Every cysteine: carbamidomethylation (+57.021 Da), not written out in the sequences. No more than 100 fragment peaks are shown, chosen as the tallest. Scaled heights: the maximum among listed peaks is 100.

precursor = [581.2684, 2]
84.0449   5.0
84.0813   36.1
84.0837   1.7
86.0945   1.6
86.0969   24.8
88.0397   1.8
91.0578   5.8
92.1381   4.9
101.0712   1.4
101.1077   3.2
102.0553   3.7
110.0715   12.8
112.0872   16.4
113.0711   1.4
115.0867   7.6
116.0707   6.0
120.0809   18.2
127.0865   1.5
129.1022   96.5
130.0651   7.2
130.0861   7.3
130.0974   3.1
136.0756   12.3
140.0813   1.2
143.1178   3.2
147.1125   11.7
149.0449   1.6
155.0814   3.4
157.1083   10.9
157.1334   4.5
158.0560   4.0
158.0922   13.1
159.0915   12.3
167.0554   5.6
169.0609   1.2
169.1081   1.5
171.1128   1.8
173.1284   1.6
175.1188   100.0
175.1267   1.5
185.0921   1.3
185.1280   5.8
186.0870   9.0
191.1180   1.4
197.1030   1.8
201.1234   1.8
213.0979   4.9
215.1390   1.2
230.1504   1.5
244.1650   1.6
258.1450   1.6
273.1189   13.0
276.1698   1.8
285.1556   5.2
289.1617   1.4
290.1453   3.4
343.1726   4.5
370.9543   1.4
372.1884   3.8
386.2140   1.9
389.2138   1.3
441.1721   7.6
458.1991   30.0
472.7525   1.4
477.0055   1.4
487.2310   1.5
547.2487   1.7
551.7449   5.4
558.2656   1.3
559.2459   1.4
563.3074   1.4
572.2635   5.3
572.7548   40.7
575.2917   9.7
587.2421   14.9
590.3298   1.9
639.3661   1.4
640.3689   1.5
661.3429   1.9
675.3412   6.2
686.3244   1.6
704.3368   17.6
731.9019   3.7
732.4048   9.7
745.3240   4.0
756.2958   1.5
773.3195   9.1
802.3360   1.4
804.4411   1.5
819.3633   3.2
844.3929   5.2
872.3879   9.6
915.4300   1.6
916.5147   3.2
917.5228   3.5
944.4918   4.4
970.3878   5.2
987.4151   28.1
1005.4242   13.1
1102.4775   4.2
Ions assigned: y1 +R (175.1188), y2 +D (290.1453), y3 +V (389.2138), y4 +W (575.2917), y5 +E (704.3368), y6 +N[+0.9840] (819.3633), y8 +GE (1005.4242), b3 +RGE (343.1726), b4 +N[+0.9840] (458.1991), b5 +E (587.2421), b6 +W (773.3195), b7 +V (872.3879), b8 +D (987.4151), y1-H2O (157.1083), y1-NH3 (158.0922), y2-NH3 (273.1189), y3-NH3 (372.1884), y4-NH3 (558.2656), y5-H2O (686.3244), y6-NH3 (802.3360), b2-NH3 (197.1030), b4-NH3 (441.1721), b6-NH3 (756.2958), b8-NH3 (970.3878), a5 (559.2459), a6 (745.3240), a7 (844.3929), precursor-H2O++ (572.2635), precursor-NH3++ (572.7548), immonium E-H2O (84.0449), immonium D (88.0397), immonium E (102.0553), immonium R-NH3 (112.0872), immonium W (159.0915)
Proposed sequence: RGEN[+0.9840]EWVDR
Confidence: 0.99
PTMs: deamidation on N4; Formula: C48H72N16O18; Calculated monoisotopic mass: 1160.5210 Da; Error: +1.0 ppm; Share of listed intensity explained: 50%; Bond coverage: 7 of 8

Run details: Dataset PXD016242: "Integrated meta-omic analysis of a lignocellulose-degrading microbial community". Experimental condition: organism: SEM1b microbial consortium (Ruminiclostridium thermocellum, Coprothermobacter proteolyticus, Methanothermobacter thermautotrophicus and others); material: cells from culture; medium: spruce cellulose medium; time: 23 h. The peptides result from digestion with trypsin. Setup: Q Exactive, HCD.